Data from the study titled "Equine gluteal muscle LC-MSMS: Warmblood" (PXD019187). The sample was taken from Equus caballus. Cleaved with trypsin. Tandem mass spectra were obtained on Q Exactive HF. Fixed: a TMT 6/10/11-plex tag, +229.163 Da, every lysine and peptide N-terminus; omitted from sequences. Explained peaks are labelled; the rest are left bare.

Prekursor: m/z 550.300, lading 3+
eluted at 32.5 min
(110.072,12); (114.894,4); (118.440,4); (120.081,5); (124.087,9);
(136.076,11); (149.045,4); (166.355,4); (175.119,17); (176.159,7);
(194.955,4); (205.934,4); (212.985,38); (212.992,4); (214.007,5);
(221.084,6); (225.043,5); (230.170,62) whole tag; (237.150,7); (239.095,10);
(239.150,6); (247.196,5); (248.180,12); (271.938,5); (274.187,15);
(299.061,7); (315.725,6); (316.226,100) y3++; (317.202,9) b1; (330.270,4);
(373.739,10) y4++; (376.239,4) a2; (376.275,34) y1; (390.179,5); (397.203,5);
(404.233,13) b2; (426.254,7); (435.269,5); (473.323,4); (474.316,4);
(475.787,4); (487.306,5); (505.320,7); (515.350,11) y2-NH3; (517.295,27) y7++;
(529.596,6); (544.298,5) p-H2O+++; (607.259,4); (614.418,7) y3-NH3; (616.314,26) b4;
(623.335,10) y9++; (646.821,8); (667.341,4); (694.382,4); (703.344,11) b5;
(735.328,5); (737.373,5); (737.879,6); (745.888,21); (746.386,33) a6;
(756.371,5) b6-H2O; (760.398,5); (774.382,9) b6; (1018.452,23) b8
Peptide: SSPDSAEDVRK
Chance of being right: 0.99
Modified residues: only the fixed ones
Molecular formula: C63[13C]8H119N17[15N]2O25
Intensity explained: 54%
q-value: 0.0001
Measured neutral mass: 1647.878 Da